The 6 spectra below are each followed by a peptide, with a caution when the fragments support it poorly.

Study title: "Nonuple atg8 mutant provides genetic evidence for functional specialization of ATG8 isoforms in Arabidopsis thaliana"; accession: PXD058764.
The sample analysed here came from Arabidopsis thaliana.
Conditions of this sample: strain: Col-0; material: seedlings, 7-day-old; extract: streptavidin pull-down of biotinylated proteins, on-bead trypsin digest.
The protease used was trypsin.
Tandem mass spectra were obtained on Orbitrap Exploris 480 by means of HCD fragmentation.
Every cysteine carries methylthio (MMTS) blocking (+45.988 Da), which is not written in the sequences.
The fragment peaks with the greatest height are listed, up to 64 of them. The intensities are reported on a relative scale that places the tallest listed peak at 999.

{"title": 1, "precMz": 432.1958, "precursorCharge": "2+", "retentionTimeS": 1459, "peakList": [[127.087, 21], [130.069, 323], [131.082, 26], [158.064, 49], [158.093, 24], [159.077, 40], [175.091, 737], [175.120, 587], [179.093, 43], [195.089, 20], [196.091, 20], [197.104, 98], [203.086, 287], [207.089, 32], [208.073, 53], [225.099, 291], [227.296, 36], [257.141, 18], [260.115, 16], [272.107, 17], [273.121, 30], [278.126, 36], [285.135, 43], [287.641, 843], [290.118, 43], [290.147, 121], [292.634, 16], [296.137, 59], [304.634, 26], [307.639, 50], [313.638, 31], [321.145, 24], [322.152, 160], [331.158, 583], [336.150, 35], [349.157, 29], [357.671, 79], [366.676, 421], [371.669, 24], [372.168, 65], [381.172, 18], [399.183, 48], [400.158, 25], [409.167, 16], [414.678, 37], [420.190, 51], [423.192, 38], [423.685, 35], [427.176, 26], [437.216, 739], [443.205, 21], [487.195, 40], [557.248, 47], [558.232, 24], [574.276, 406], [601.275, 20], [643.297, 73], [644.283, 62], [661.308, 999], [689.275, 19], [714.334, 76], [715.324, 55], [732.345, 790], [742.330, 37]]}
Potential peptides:
1. MAHGEYR: weak, 60%
Annotation:
y1-NH3	158.093
a2	175.091
y1	175.120
internal HG	195.089
b2	203.086
y5-H2O²⁺	322.152
y5²⁺	331.158
y6-H2O²⁺	357.671
y6²⁺	366.676
prec-H2O²⁺	423.192
prec-NH3²⁺	423.685
internal HGEY	487.195
y5-H2O	643.297
y5-NH3	644.283
y5	661.308
b6	689.275
y6-H2O	714.334
y6-NH3	715.324
y6	732.345

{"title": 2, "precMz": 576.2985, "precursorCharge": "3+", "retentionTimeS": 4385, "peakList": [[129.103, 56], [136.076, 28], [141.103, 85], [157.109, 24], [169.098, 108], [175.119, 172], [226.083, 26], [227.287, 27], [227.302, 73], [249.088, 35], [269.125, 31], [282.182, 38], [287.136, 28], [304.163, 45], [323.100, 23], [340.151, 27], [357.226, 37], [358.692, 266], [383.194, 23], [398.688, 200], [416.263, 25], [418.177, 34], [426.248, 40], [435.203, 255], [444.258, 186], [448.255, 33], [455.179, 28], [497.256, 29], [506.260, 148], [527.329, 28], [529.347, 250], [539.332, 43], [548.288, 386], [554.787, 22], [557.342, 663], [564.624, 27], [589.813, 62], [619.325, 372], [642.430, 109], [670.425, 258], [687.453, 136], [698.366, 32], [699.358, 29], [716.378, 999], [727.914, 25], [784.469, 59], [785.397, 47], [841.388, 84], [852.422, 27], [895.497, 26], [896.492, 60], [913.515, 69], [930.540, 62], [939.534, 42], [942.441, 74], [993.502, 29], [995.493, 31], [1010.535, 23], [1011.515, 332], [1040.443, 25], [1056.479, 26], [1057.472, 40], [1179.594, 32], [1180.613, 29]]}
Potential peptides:
1. QLGQLLDENPALMER: strong, 90%
Modifications: none; Precursor mass error: +1.0 ppm; From protein: Uncharacterized protein (AXX17_At2g42160, A0A178VN90)
Annotation:
internal PA-CO	141.103
y1-H2O	157.109
internal PA	169.098
y1	175.119
internal PAL	282.182
y2-NH3	287.136
y2	304.163
y6²⁺	358.692
y3-NH3	418.177
y3	435.203
y4	548.288
y5	619.325
y6-H2O	698.366
y6-NH3	699.358
y6	716.378
y8-NH3	942.441
b9-H2O	993.502
b9	1011.515
y9-H2O	1056.479
y9-NH3	1057.472
b11	1179.594

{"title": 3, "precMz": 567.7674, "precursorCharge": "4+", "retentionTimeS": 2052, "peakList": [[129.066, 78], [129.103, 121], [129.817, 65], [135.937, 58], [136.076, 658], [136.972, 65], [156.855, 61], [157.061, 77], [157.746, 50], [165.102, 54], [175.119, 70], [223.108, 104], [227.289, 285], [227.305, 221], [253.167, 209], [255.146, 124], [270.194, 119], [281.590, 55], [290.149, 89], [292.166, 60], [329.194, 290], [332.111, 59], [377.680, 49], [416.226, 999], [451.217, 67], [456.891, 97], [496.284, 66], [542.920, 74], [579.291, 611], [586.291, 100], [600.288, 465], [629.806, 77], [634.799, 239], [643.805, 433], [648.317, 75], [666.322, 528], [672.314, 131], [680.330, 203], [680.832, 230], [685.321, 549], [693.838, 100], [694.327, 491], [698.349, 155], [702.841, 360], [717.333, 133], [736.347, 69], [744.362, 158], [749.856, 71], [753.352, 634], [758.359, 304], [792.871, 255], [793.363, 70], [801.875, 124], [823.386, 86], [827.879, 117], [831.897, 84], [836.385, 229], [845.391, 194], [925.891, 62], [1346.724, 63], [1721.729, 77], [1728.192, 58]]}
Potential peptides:
1. LRPESDDRTESTQSSYSGPR: very strong, 99%
Modifications: none; Precursor mass error: -0.4 ppm
Annotation:
Imm-Y	136.076
y3²⁺	165.102
y1	175.119
b2-NH3	253.167
y2-NH3	255.146
b2	270.194
y5²⁺	290.149
b5²⁺	292.166
y3	329.194
internal ESD	332.111
y4	416.226
b4	496.284
y5	579.291
b10²⁺	600.288
b11-H2O²⁺	634.799
b11²⁺	643.805
y6-H2O	648.317
y6	666.322
b12-H2O²⁺	685.321
b12²⁺	694.327
b6	698.349
y7	753.352
b13²⁺	758.359
b14-H2O²⁺	792.871
b14-NH3²⁺	793.363
b14²⁺	801.875
b15-H2O²⁺	836.385
b15²⁺	845.391

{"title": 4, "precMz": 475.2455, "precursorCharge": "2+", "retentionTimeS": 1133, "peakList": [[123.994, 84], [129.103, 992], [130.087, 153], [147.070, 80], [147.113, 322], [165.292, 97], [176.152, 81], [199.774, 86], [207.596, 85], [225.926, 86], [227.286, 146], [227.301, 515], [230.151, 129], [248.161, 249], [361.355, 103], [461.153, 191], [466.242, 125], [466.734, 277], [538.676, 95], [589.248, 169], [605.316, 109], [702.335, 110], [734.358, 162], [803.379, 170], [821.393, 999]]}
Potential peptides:
1. KSEDEITK: very strong, 99%
Modifications: none; Precursor mass error: +0.1 ppm; From protein: Splicing factor 3B subunit 6-like protein (At5g12190, Q9FMP4)
Annotation:
y1-H2O	129.103
y1-NH3	130.087
y1	147.113
y2-H2O	230.151
y2	248.161
internal SEDE	461.153
prec-H2O²⁺	466.242
prec-NH3²⁺	466.734
b5	589.248
y5	605.316
b6	702.335
y6	734.358
b7	803.379
y7	821.393

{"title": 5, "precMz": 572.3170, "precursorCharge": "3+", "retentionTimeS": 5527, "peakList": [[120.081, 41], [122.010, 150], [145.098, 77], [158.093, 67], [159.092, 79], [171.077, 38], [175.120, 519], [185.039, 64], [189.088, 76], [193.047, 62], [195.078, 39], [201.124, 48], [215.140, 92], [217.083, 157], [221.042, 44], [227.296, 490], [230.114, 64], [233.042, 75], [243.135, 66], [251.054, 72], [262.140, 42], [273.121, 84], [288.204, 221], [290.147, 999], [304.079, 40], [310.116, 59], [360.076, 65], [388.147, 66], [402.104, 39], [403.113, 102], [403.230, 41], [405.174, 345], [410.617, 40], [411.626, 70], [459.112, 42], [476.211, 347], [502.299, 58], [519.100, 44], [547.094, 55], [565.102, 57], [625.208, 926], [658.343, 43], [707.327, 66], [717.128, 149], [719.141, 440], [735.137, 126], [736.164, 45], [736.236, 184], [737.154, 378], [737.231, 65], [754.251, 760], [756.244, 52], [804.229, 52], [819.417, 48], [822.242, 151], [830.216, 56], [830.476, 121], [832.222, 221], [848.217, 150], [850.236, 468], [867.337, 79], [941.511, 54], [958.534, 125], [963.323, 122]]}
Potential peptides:
1. SEVTQLVQTNIVDLR: strong, 90%
Modifications: none; Precursor mass error: +1.8 ppm
Annotation:
y1-NH3	158.093
y1	175.120
a2	189.088
b2	217.083
y2	288.204
y3	403.230
y4	502.299
b6	658.343
y7	830.476
y8-NH3	941.511
y8	958.534

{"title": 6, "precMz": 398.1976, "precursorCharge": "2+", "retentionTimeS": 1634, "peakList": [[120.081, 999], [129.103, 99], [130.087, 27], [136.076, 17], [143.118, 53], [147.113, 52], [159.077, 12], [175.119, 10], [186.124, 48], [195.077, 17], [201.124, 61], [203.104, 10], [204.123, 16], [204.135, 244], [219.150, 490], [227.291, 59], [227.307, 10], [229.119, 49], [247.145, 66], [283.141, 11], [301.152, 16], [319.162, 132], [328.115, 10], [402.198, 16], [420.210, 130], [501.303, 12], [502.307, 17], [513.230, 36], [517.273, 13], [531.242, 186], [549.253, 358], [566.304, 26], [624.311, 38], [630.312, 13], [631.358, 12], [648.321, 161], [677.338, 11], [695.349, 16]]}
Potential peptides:
1. FVETDGK: very strong, 99%
Modifications: none; Precursor mass error: -0.5 ppm
Annotation:
Imm-F	120.081
y1-H2O	129.103
y1-NH3	130.087
y1	147.113
y2-H2O	186.124
internal VE-CO	201.124
y2	204.135
a2	219.150
internal VE	229.119
b2	247.145
y3-H2O	301.152
y3	319.162
y4-H2O	402.198
y4	420.210
y5-H2O	531.242
y5	549.253
y6-H2O	630.312
y6	648.321